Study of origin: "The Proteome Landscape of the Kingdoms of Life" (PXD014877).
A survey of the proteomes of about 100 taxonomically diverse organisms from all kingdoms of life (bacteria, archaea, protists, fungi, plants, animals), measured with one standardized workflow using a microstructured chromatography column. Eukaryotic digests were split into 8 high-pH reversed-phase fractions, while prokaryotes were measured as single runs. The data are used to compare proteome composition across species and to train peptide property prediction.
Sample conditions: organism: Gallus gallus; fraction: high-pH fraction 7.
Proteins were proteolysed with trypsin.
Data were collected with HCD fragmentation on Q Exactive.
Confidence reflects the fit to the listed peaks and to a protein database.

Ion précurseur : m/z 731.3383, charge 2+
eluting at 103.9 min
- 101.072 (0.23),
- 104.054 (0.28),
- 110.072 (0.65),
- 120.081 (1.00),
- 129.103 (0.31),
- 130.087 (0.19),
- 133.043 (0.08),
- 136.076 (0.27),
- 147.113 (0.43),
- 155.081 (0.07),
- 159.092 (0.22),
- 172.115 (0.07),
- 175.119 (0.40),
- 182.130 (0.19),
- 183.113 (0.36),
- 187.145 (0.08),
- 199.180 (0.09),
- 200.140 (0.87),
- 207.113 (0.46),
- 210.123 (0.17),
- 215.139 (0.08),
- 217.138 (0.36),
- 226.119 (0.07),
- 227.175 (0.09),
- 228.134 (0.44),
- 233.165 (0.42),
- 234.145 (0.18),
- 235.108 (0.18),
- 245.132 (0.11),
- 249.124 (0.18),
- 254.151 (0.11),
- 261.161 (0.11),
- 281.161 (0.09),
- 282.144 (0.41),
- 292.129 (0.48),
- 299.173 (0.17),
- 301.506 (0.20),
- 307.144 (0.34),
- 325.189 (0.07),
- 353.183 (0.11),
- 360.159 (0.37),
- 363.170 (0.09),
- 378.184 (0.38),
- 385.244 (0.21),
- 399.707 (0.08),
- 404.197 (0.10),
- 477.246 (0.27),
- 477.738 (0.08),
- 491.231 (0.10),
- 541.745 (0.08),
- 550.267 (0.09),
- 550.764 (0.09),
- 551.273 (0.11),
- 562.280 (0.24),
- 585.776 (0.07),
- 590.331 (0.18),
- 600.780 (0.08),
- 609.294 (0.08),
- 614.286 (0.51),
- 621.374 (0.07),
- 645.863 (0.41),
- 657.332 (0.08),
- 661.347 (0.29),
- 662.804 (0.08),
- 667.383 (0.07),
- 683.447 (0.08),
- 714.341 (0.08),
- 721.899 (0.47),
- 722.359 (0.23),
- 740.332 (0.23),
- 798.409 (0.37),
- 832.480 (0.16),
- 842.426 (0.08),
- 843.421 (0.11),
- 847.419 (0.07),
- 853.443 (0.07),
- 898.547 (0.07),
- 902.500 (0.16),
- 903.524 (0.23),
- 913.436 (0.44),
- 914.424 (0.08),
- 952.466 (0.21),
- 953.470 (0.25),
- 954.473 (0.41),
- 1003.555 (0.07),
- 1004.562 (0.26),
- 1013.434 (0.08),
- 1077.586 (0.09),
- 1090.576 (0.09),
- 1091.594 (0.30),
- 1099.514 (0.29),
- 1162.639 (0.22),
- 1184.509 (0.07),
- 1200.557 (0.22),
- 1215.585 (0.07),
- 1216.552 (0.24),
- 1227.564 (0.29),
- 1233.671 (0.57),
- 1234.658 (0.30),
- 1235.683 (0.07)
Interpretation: SFGAWDHVC(cam)NLR (0.99)
PTMs: carbamidomethylation on C9
Chemical formula: C64H92N20O18S
Error: +0.1 ppm
Bonds covered: 8 of 11
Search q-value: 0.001
From protein: Ubiquinone biosynthesis monooxygenase COQ6, mitochondrial (COQ6, A0A8V0XVQ8)
Organism: Gallus gallus
Peptide ends: one end was not made by the enzyme
Order not shown by the fragments: S1-F2, C9-L11
Ion assignments:
| m/z | ion |
|---|---|
| 110.072 | imm(H) |
| 120.081 | imm(F) |
| 133.043 | imm(C(cam)) |
| 159.092 | imm(W) |
| 175.119 | y1 |
| 207.113 | a2 |
| 235.108 | b2 |
| 292.129 | b3 |
| 363.170 | b4 |
| 399.707 | y6^2 |
| 541.745 | y8-NH3^2 |
| 550.267 | y8^2 |
| 550.764 | y8^2 13C |
| 562.280 | y4 |
| 585.776 | y9^2 |
| 614.286 | y10^2 |
| 661.347 | y5 |
| 798.409 | y6 |
| 913.436 | y7 |
| 1099.514 | y8 |
| 1227.564 | y10 |